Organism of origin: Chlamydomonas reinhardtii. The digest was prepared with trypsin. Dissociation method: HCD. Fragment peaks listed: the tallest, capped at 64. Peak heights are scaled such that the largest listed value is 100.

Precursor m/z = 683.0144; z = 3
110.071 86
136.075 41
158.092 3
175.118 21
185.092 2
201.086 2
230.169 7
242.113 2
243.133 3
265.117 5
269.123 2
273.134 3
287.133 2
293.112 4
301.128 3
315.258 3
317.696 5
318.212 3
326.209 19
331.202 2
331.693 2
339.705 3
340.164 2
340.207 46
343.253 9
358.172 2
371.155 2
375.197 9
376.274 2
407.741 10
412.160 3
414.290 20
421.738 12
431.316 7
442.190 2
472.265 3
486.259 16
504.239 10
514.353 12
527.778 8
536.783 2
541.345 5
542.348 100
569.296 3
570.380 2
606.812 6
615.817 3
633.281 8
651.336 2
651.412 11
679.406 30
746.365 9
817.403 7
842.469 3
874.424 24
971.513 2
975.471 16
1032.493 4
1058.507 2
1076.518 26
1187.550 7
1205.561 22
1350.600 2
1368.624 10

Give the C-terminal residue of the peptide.
R, arginine.

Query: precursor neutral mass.
M = (m/z − 1.00728) × 3 = 2046.021 Da.

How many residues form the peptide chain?
Residue count: 16.

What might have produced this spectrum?
[TMT6plex]-IAQHYETTGALEEAER, confident

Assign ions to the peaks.
b3+ = 542.348 | immonium H = 110.071 | b4++ = 340.207 | immonium Y = 136.075 | b4+ = 679.406 | y10+ = 1076.518 | y8+ = 874.424 | y11+ = 1205.561 | y1+ = 175.118 | b2+ = 414.290 | y9+ = 975.471 | b6++ = 486.259 | b5++ = 421.738 | a3+ = 514.353 | a4+ = 651.412 | y12+ = 1368.624 | y4+ = 504.239 | y6+ = 746.365 | y3+ = 375.197 | b1+ = 343.253 | b7-H2O++ = 527.778 | y5+ = 633.281 | y11-H2O+ = 1187.550 | y7+ = 817.403 | tag ion = 230.169 | b9-H2O++ = 606.812 | int YE-CO = 265.117 | int YE = 293.112 | y1-NH3+ = 158.092 | a1+ = 315.258 | int HY = 301.128 | b9++ = 615.817 | int LE = 243.133 | int HY-CO = 273.134 | b5+ = 842.469 | b7++ = 536.783 | y10-H2O+ = 1058.507 | b4-NH3++ = 331.693 | b6+ = 971.513 | b10++ = 651.336 | int EA = 201.086 | y3-NH3+ = 358.172 | y2-NH3+ = 287.133 | b4-H2O++ = 331.202 | y12-H2O+ = 1350.600

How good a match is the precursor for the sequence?
That is an error of -0.4 ppm, since the calculated m/z is 683.0146.

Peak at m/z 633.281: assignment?
Identity of m/z 633.281: y5+ - the last 5 residues (EEAER), charge 1+.

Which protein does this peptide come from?
Intraflagellar transport protein 172 (IFT172, Q5DM57), residues 922 to 937.